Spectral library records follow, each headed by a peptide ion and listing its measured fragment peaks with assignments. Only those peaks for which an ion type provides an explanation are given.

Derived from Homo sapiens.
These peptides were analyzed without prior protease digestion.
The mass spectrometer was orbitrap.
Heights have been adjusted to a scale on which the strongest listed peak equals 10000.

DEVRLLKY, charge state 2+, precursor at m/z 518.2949
136.076/10000 "imm. Y"
182.082/2796 "y(1)"
217.083/3639 "a(2)"
242.187/535 "LK internal"
245.077/2756 "b(2)"
250.628/543 "b(4)++"
256.179/320 "VR internal"
293.151/534 "y(2)-NH3"
310.177/1495 "y(2)"
344.146/332 "b(3)"
355.198/789 "b(6)-NH3++"
385.220/319 "EVR internal"
472.253/309 "a(4)"
482.347/784 "VRLL internal"
483.222/726 "b(4)-NH3"
500.248/6291 "b(4)"
509.787/333 "prec-NH3++"
511.372/1368 "RLLK internal"
585.337/3081 "a(5)"
595.322/315 "b(5)-H2O"
596.305/729 "b(5)-NH3"
613.332/5968 "b(5)"
675.423/292 "y(5)-NH3"
692.446/941 "y(5)"
698.421/7798 "a(6)"
726.417/7046 "b(6)"
791.516/2122 "y(6)"
854.512/5065 "b(7)"
How sure: confident

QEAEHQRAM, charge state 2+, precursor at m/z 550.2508
84.045/1456 "imm. E-H2O"
101.071/1143 "a(1)"
102.055/1054 "imm. E"
110.071/2367 "imm. H"
230.113/1203 "a(2)"
241.082/939 "b(2)-NH3"
258.108/1244 "b(2)"
311.135/721 "b(3)-H2O"
312.118/1105 "b(3)-NH3"
377.198/1905 "y(3)"
386.181/627 "y(6)++"
431.201/992 "b(7)-H2O++"
440.176/570 "b(4)-H2O"
466.724/735 "b(8)-H2O++"
475.724/752 "b(8)++"
486.225/739 "y(8)++"
488.229/534 "y(4)-NH3"
505.254/5663 "y(4)"
578.220/1274 "b(5)-NH3"
642.313/9396 "y(5)"
771.353/2374 "y(6)"
842.392/10000 "y(7)"
862.379/4403 "b(7)-NH3"
933.416/2405 "b(8)-NH3"
How sure: confident

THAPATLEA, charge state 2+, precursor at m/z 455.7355
70.066/1953 "imm. P"
74.060/511 "a(1)"
84.045/1716 "imm. E-H2O"
86.097/10000 "imm. L/I"
102.055/7139 "imm. E"
110.072/1041 "imm. H"
201.087/8042 "y(2)-H2O"
215.139/599 "TL internal"
219.097/950 "y(2)"
239.113/1083 "b(2)"
243.134/1614 "LE internal"
281.142/344 "b(6)-H2O++"
310.150/4504 "b(3)"
478.241/1158 "b(5)"
561.277/5273 "b(6)-H2O"
579.287/5073 "b(6)"
664.378/624 "a(7)"
674.360/3586 "b(7)-H2O"
692.370/2231 "b(7)"
How sure: confident